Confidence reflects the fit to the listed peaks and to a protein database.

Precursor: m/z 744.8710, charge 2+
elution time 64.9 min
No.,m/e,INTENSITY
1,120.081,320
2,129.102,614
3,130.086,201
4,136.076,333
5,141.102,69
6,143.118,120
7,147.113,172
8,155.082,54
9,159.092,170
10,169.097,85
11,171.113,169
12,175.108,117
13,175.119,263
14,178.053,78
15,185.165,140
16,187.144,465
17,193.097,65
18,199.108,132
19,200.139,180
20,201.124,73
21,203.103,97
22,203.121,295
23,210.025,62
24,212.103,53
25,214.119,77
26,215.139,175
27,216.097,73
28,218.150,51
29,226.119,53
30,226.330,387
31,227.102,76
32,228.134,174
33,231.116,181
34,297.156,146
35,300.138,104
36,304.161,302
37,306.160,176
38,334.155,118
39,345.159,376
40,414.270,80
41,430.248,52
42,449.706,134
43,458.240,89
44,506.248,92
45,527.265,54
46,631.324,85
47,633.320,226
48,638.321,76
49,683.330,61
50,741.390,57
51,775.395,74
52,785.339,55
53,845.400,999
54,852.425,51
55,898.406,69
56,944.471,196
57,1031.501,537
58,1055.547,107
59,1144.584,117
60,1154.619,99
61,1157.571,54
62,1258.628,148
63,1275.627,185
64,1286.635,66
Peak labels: y1 = 175.119 | a2 = 203.121 | b2 = 231.116 | y2 = 304.161 | b3 = 345.159 | a4 = 430.248 | b4 = 458.240 | b5-H2O = 527.265 | y5 = 633.320 | b7 = 741.390 | y7 = 845.400 | y8 = 944.471 | y9 = 1031.501 | y10 = 1144.584 | y11 = 1258.628
Top hit: MVNLSVPDTIDER, 99%
Error: -1.0 ppm
Cleavages seen: 9 of 12
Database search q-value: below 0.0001
Precursor neutral mass: 1487.727 Da
Residues the ladder does not order: M1-V2, T9-D11

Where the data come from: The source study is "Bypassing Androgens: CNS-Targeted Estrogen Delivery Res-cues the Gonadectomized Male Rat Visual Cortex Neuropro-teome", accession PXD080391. This sample is of Rattus norvegicus origin. Recorded for this sample: strain: Brown Norway; material: visual cortex. Digest: trypsin. Mass spectrometer used: Orbitrap Exploris 480.